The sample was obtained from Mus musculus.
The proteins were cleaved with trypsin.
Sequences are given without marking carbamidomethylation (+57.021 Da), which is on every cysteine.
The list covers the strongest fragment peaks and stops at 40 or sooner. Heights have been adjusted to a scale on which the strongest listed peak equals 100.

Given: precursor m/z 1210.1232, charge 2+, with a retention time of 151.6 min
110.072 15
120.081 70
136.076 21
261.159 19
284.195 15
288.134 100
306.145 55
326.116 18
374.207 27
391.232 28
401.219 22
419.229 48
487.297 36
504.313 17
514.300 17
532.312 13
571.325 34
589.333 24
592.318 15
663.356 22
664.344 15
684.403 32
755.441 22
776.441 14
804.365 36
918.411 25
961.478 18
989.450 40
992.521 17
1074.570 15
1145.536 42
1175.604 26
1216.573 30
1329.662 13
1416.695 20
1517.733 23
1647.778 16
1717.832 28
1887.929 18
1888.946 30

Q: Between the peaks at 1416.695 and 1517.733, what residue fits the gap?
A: The two peaks differ by 101.038; this matches threonine (T), residue mass 101.048.

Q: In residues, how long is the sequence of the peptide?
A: Peptide length = 23 residues.

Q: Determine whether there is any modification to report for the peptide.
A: The answer is no.

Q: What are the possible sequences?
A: GTFLLGLAETSLAGVANHLLDCF
Assignment confidence: very high

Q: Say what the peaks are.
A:
imm(H)	110.072
imm(F)	120.081
FL internal	261.159
LLG internal	284.195
b3-H2O	288.134
b3	306.145
y2	326.116
a4	391.232
b4-H2O	401.219
b4	419.229
b5-H2O	514.300
b5	532.312
b6-H2O	571.325
b6	589.333
b7-H2O	684.403
b8-H2O	755.441
y6	804.365
y7	918.411
y8	989.450
y10	1145.536
y11	1216.573
y12	1329.662
y13	1416.695
y14	1517.733
y16	1717.832
y18	1887.929
y18 iso1	1888.946

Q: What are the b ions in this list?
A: b3, b4, b5 and b6.